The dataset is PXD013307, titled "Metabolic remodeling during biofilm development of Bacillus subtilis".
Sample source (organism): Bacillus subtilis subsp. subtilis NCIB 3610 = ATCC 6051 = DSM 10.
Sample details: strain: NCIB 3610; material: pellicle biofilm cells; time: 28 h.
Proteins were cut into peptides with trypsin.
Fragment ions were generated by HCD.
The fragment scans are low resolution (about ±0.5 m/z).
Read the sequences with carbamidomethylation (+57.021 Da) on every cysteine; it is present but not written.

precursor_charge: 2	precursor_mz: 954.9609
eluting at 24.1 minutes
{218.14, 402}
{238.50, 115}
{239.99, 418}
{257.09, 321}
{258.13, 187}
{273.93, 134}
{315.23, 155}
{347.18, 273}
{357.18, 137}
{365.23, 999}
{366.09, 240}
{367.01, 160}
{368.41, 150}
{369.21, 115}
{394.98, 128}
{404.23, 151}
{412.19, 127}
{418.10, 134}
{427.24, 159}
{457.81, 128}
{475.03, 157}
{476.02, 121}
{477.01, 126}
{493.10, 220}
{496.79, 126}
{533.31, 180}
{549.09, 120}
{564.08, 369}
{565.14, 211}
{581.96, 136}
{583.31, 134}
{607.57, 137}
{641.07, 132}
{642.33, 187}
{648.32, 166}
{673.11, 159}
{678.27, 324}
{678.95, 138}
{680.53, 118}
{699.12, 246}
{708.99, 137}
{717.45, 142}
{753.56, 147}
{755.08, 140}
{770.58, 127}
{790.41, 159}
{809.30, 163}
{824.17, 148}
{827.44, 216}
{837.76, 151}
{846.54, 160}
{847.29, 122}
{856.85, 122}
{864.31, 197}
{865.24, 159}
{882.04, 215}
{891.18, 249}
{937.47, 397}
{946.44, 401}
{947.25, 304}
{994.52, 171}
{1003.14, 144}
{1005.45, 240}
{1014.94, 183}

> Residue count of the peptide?
16 residues.

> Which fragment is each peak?
218.14,y(2)
365.23,y(3)
493.10,y(4)
564.08,y(5)
678.27,y(6)
864.31,y(7)
273.93,b(3)
347.18,y(3)-H2O
642.33,b(6)-NH3
847.29,y(7)-NH3 or y(14)^2
366.09,y(3) iso1

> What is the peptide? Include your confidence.
ESGEKKEQEWNAQFAK [99%]

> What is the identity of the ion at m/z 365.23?
m/z 365.23 is y(3): the last 3 residues (FAK), charge 1+.

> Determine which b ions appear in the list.
b3.

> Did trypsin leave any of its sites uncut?
The missed-cleavage count is 2, with no cut after K5 and K6.

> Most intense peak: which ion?
Ion y(3) is the peak at m/z 365.23: the last 3 residues (FAK), charge 1+.